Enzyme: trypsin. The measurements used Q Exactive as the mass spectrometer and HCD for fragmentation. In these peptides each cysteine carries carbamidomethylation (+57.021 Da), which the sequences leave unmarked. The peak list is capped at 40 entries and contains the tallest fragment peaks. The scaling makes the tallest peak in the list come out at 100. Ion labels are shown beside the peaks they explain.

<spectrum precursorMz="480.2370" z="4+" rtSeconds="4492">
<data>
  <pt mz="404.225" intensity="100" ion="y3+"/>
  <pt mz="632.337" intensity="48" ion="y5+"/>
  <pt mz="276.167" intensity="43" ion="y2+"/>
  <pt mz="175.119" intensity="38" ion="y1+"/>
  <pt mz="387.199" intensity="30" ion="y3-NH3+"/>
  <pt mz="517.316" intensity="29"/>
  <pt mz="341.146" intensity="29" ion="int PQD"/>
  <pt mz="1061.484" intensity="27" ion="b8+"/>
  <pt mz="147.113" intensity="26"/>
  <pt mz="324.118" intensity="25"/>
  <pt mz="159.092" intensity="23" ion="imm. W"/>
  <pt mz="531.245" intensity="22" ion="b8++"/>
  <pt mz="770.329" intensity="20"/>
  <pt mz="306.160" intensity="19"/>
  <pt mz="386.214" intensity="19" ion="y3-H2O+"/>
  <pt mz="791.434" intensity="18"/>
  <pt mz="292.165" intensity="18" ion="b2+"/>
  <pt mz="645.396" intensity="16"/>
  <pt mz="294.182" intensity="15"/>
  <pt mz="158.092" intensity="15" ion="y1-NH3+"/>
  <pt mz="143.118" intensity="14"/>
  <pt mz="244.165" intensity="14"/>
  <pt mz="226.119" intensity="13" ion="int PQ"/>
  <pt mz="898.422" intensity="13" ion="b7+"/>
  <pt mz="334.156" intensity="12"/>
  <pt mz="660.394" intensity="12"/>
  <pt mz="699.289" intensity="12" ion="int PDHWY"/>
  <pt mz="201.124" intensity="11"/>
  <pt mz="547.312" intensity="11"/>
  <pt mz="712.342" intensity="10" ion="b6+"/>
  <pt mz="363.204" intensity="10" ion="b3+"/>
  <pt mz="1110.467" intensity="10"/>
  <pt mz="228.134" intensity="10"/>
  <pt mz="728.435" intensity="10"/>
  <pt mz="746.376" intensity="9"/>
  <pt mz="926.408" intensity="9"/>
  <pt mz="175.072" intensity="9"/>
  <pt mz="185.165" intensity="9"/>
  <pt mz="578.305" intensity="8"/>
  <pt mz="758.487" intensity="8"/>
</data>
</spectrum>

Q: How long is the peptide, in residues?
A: Peptide length = 15 residues.

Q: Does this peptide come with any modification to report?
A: The answer is no.

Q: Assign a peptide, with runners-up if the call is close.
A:
#1 YKAPDHWYPQDLQTR (prob. 99%)

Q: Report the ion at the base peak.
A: m/z 404.225 = y3+; the last 3 residues (QTR), charge 1+.

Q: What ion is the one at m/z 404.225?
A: Ion y3+ is the peak at m/z 404.225: the last 3 residues (QTR), charge 1+.

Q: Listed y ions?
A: y1, y2, y3 and y5.